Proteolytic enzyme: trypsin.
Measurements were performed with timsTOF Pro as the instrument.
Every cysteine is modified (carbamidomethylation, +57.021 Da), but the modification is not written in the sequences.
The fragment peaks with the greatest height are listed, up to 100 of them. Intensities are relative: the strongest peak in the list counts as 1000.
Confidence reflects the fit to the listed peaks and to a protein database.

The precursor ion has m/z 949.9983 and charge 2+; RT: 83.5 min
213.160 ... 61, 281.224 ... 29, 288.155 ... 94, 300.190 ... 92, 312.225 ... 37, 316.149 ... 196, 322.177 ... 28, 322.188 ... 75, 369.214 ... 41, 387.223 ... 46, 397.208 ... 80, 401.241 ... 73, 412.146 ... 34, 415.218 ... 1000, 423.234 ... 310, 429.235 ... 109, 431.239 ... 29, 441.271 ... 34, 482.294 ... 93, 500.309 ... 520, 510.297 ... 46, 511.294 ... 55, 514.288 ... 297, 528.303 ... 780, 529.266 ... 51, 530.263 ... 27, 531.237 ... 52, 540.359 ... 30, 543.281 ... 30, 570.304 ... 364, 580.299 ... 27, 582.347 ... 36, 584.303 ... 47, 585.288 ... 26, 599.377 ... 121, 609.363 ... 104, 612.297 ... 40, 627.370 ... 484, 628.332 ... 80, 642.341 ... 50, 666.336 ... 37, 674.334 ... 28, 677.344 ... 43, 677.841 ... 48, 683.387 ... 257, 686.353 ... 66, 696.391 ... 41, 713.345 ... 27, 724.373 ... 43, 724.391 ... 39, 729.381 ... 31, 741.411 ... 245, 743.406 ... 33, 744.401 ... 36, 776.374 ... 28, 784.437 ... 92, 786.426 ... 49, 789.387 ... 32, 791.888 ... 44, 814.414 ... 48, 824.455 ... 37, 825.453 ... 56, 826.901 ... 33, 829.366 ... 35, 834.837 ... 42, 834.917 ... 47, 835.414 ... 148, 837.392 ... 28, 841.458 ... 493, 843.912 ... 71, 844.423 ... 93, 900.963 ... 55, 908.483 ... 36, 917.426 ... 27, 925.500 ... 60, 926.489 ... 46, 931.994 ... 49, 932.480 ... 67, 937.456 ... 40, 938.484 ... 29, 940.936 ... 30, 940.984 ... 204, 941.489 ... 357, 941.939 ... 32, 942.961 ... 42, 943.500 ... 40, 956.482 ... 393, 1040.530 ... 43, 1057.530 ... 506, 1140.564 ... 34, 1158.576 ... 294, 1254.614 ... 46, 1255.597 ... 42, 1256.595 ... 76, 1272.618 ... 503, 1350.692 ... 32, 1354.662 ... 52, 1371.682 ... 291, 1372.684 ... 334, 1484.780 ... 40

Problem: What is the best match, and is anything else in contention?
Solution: VISDIVNTTEGSLFTFR
Certainty: very strong, 99%

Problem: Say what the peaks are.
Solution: 213.160 [b2]; 300.190 [b3]; 316.149 [int(ISD)]; 322.188 [y2]; 387.223 [a4]; 397.208 [b4-H2O]; 415.218 [b4]; 423.234 [y3]; 429.235 [int(ISDI)]; 500.309 [a5]; 510.297 [b5-H2O]; 528.303 [b5]; 529.266 [y9++]; 570.304 [y4]; 599.377 [a6]; 609.363 [b6-H2O]; 627.370 [b6]; 677.344 [y12-H2O++]; 677.841 [y12-NH3++]; 683.387 [y5]; 686.353 [y12++]; 724.391 [b7-NH3]; 741.411 [b7]; 791.888 [y14-NH3++]; 824.455 [b8-H2O]; 834.917 [y15-H2O++]; 835.414 [y15-NH3++]; 843.912 [y15++]; 925.500 [b9-H2O]; 926.489 [b9-NH3]; 938.484 [y8-H2O]; 940.984 [precursor-H2O++]; 941.489 [precursor-NH3++]; 943.500 [b9]; 956.482 [y8]; 1057.530 [y9]; 1140.564 [y10-H2O]; 1158.576 [y10]; 1254.614 [y11-H2O]; 1255.597 [y11-NH3]; 1272.618 [y11]; 1354.662 [y12-NH3]; 1371.682 [y12]; 1372.684 [y12 isotope]; 1484.780 [y13]

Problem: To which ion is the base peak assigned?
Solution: That's b4 at m/z 415.218, in other words the first 4 residues (VISD), charge 1+.

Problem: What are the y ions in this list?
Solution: y2, y3, y4, y5, y8, y9, y10, y11, y12, y13 and y15.

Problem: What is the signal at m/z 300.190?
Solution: Peak at m/z 300.190, assigned b3: the first 3 residues (VIS), charge 1+.